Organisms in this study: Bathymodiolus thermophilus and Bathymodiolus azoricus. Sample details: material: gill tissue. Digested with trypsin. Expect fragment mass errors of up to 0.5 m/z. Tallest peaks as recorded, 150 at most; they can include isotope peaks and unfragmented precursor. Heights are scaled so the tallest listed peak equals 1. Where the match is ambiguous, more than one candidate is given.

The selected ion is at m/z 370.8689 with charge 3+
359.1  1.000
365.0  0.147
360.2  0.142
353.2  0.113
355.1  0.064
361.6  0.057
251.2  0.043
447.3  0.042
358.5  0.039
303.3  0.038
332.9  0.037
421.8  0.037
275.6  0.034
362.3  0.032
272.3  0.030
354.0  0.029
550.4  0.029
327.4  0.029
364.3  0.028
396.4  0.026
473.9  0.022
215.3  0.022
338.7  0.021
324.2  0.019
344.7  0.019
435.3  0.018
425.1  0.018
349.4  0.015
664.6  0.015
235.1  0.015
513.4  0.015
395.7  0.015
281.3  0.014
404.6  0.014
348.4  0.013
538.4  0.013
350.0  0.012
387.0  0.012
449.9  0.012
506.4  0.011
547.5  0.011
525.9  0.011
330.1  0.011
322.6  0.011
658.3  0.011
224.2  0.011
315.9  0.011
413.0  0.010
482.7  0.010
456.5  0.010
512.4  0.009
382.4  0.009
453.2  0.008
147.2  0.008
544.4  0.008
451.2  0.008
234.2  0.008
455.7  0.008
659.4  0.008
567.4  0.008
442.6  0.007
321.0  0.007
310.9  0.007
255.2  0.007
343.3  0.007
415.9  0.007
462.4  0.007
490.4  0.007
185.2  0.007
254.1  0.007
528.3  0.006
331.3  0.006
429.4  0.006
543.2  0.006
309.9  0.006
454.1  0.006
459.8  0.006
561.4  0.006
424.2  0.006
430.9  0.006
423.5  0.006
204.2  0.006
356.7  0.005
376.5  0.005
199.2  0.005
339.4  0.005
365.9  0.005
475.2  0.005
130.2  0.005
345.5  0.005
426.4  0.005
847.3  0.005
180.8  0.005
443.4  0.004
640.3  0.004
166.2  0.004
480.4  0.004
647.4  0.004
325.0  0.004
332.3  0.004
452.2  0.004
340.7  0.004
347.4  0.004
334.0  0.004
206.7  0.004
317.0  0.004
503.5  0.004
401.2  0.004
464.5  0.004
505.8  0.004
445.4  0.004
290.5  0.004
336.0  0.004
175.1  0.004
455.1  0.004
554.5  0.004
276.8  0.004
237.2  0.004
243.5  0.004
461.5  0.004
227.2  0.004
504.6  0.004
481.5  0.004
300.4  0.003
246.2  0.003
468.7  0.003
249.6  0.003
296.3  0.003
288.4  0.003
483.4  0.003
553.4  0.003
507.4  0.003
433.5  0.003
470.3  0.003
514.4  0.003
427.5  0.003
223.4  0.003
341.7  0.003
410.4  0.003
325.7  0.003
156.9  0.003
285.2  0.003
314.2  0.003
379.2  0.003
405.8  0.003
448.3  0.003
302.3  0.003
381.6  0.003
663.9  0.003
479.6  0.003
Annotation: y3 = 303.3, y5 = 447.3, y7^2+ = 338.7, b2 = 251.2, b3 = 364.3, b5 = 550.4, b5^2+ = 275.6, b6^2+ = 332.9, y5-18^2+ = 215.3, y6-18^2+ = 272.3, y9-18^2+ = 421.8, b10-18^2+ = 473.9, precursor-18^3+ = 365.0, y5 M+1 = 448.3
Call: LHIADNSGGVK, 99%
Modified residues: none; Matched intensity: 18%; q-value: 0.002; Precursor neutral mass: 1109.585 Da